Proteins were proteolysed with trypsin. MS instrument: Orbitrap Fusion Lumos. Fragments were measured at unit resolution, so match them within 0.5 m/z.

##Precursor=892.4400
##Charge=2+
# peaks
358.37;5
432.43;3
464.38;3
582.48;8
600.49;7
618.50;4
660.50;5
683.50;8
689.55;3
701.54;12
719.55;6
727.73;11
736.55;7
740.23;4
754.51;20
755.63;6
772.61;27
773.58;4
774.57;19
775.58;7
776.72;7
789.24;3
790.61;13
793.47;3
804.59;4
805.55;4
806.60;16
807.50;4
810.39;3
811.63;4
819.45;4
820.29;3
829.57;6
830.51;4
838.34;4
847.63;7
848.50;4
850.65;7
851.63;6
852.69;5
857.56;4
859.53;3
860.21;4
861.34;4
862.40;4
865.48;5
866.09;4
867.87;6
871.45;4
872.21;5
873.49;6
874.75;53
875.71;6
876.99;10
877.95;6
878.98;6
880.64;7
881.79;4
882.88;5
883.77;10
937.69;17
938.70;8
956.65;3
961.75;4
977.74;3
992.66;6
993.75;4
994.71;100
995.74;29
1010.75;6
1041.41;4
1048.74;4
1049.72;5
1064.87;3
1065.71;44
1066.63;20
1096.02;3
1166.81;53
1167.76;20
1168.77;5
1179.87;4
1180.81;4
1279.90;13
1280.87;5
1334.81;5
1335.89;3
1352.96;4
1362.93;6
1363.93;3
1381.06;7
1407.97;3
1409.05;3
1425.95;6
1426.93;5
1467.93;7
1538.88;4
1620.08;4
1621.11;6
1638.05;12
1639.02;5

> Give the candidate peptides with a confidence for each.
GATSSTLTAGYNDLDAVK
Confidence: 99%

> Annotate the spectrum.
{"y4": 432.43, "b7-H2O": 600.49, "b7": 618.50, "y6": 660.50, "b8-H2O": 701.54, "b8": 719.55, "b9-H2O": 772.61, "b9-H2O 13C": 773.58, "y7": 774.57, "y7 13C": 775.58, "b9": 790.61, "b10-H2O": 829.57, "b10": 847.63, "b10 13C": 848.50, "parent-H2O(2+)": 883.77, "y8": 937.69, "y8 13C": 938.70, "y9-NH3": 977.74, "b11-H2O": 992.66, "b11-H2O 13C": 993.75, "y9": 994.71, "y9 13C": 995.74, "b11": 1010.75, "y10-NH3": 1048.74, "y10": 1065.71, "y10 13C": 1066.63, "y11": 1166.81, "y11 13C": 1167.76, "y12": 1279.90, "y12 13C": 1280.87, "b14-H2O": 1334.81, "b14": 1352.96, "y13-H2O": 1362.93, "b16": 1538.88, "b17 or y16-H2O": 1638.05}

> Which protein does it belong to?
glutamate-1-semialdehyde 2,1-aminomutase (SELMODRAFT_183248, D8SW39), residues 222 to 239; number of other genes with the same peptide: 1.

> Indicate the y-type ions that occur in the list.
y4, y6, y7, y8, y9, y10, y11 and y12.